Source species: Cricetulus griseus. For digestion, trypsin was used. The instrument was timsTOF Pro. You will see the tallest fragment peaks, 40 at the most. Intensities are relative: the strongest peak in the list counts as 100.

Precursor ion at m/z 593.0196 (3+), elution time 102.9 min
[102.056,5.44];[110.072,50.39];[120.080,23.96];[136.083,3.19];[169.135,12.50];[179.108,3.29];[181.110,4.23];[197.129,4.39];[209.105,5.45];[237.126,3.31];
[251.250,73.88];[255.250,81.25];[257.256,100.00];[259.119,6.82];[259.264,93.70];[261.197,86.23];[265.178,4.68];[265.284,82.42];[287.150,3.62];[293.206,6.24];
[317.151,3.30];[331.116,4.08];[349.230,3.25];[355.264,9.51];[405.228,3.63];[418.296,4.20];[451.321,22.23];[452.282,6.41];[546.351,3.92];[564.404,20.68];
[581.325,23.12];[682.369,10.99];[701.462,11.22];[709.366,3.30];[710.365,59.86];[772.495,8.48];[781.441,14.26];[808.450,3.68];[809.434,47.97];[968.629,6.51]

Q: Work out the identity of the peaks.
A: 710.365 (b3); 110.072 (immonium H); 809.434 (b4); 120.080 (immonium F); 581.325 (b2); 451.321 (y1); 564.404 (y2); 781.441 (a4); 701.462 (y3); 682.369 (a3); 772.495 (y4); 968.629 (y6); 452.282 (b1); 102.056 (immonium E)

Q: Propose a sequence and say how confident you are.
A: (tmtpro)-FEEVPVAHIK(tmtpro), probability 0.99

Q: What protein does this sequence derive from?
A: Small ribosomal subunit protein uS11m (Mrps11, G3IHZ9), residues 77 to 86.